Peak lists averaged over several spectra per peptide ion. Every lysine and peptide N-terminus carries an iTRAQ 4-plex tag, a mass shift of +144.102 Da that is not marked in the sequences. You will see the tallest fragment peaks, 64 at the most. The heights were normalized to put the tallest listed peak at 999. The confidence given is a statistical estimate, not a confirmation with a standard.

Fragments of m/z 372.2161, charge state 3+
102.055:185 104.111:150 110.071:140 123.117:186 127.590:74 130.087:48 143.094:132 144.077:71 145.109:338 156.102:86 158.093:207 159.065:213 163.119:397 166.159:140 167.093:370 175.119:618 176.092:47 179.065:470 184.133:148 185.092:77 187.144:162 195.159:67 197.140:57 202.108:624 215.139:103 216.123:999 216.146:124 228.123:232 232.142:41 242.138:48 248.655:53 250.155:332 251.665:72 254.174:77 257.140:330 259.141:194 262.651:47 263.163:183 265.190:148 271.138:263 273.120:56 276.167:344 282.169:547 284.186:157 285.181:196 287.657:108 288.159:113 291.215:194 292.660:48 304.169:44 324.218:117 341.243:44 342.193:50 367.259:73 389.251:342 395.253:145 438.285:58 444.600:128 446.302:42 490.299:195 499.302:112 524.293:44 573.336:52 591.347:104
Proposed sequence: HIETTLTR
Confidence: 99%
Residues the ladder does not order: none
Peak labels:
175.119: y(1)
282.169: b(1)
276.167: y(2)
389.251: y(3)
145.109: intact tag
158.093: y(1)-NH3
490.299: y(4)
259.141: y(2)-NH3
102.055: immonium E
395.253: b(2)
110.071: immonium H
591.347: y(5)
254.174: a(1)
367.259: a(2)
573.336: y(5)-H2O
262.651: b(3) 2+
304.169: b(4)-H2O 2+
524.293: b(3)

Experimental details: Sample source (organism): Arabidopsis thaliana. Fragmented using HCD.